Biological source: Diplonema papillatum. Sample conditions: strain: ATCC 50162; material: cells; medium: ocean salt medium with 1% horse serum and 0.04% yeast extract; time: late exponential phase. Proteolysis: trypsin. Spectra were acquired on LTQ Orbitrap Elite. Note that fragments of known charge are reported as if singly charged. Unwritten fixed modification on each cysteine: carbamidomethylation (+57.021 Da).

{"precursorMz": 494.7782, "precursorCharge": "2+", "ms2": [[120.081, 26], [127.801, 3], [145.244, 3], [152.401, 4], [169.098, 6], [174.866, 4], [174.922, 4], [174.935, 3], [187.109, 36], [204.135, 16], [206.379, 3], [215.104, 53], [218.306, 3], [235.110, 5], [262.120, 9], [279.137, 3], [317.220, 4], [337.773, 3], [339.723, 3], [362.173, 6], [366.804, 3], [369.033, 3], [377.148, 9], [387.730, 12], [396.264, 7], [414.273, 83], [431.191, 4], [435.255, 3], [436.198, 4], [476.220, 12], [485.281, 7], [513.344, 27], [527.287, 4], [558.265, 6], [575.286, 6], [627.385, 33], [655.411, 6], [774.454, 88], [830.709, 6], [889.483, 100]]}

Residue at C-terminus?
It is lysine (K).

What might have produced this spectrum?
VDFNVPIGK
Estimated confidence: 99%

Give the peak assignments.
120.08 [imm(F)] | 187.11 [a2] | 204.14 [y2] | 215.10 [b2] | 262.12 [internal FN] | 317.22 [y3] | 362.17 [b3] | 377.15 [internal DFN] | 387.73 [y7++] | 396.26 [y4-H2O] | 414.27 [y4] | 476.22 [b4] | 513.34 [y5] | 575.29 [b5] | 627.39 [y6] | 774.45 [y7] | 889.48 [y8]